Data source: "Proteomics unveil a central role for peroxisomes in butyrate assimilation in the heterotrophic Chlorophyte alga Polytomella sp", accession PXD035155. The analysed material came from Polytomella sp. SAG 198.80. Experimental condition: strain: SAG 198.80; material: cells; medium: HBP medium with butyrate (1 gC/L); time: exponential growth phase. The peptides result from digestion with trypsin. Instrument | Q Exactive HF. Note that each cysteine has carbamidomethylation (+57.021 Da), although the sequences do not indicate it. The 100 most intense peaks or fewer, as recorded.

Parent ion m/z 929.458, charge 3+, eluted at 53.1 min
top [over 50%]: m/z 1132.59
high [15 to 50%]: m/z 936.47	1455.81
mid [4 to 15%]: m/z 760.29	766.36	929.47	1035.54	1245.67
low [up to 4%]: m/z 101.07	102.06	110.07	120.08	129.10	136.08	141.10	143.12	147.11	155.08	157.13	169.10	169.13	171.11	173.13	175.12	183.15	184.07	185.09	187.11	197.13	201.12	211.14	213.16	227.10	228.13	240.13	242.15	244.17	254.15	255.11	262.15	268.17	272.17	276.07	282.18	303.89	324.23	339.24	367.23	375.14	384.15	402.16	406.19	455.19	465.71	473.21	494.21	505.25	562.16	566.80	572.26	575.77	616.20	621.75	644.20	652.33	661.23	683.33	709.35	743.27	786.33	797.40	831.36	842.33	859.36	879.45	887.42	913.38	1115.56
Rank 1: NGDCDVVVAGGSEAPIIPVGLGGFVACR
Confidence: 90%
Modified residues: only the fixed ones; Calculated mass: 2785.3527 Da; Share of listed intensity explained: 86%; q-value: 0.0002; Source protein: 3-oxoacyl-[acyl-carrier-protein] synthase (PPAR00522_LOCUS16765, A0A7S0V9B0); Location: 222-249; Neutral mass: 2785.352 Da
Ion assignments: 102.06 = immonium E, 120.08 = immonium F, 141.10 = int. AP-CO, 143.12 = int. VA-CO, 169.10 = int. AP, 169.13 = int. PV-CO, 171.11 = int. VA, 175.12 = y1, 183.15 = int. PI-CO, 197.13 = int. PV, 211.14 = int. PI, 228.13 = int. VAG, 254.15 = int. PVG, 276.07 = int. DC, 282.18 = int. API, 324.23 = int. PII, 367.23 = int. IPVG, 406.19 = y3, 505.25 = y4, 562.16 = b5, 566.80 = y11^2+, 644.20 = b6-NH3, 652.33 = y5, 661.23 = b6, 709.35 = y6, 743.27 = b7-NH3, 760.29 = b7, 766.36 = y7, 842.33 = b8-NH3, 859.36 = b8, 879.45 = y8, 936.47 = y9, 1035.54 = y10, 1115.56 = y11-NH3, 1132.59 = y11, 1245.67 = y12, 1455.81 = y14